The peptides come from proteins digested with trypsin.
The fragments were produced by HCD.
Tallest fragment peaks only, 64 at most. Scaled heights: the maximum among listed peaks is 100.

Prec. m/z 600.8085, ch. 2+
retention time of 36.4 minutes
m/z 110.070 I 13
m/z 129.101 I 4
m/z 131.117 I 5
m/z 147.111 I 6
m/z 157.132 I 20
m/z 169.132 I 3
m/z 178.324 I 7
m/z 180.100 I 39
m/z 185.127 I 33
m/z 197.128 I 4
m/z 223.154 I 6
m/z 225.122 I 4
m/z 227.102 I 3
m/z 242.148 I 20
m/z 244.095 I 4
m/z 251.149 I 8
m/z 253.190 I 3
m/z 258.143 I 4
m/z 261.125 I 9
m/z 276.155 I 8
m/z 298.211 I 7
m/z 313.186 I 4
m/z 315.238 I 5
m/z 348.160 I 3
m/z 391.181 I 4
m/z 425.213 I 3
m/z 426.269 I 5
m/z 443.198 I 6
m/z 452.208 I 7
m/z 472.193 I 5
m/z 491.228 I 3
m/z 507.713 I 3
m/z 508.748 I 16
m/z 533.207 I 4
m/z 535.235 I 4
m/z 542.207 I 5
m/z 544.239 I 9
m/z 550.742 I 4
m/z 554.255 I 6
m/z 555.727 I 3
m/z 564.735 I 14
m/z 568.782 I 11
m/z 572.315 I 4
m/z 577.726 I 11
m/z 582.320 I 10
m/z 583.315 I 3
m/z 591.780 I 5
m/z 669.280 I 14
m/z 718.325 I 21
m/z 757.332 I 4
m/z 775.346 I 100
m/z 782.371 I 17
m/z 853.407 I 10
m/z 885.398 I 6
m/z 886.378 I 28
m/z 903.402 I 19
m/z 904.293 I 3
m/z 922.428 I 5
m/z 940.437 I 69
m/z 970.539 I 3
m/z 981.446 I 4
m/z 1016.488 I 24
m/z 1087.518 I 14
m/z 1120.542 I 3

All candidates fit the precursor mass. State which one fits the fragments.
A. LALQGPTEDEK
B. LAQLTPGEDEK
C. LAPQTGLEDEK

The answer is A. For the b and y ions, the match counts are 13 for A, 10 for B and 7 for C.

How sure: secure
Fragment assignments:
* 147.111 = y1
* 276.155 = y2
* 391.181 = y3
* 718.325 = y6
* 775.346 = y7
* 903.402 = y8
* 452.208 = y8 2+
* 1016.488 = y9
* 508.748 = y9 2+
* 1087.518 = y10
* 185.127 = b2
* 298.211 = b3
* 426.269 = b4
* 129.101 = y1-H2O
* 258.143 = y2-H2O
* 757.332 = y7-H2O
* 885.398 = y8-H2O
* 886.378 = y8-NH3
* 443.198 = y8-H2O 2+
* 157.132 = a2
* 242.148 = internal-LQ
* 313.186 = internal-ALQ
Looks chimeric with: LM[+15.9949]SALDESYR/2 at m/z 600.78, with b2 261.125, b3 348.160, y3 425.213, y4 554.255, y5 669.280, y7 853.407, y8 940.437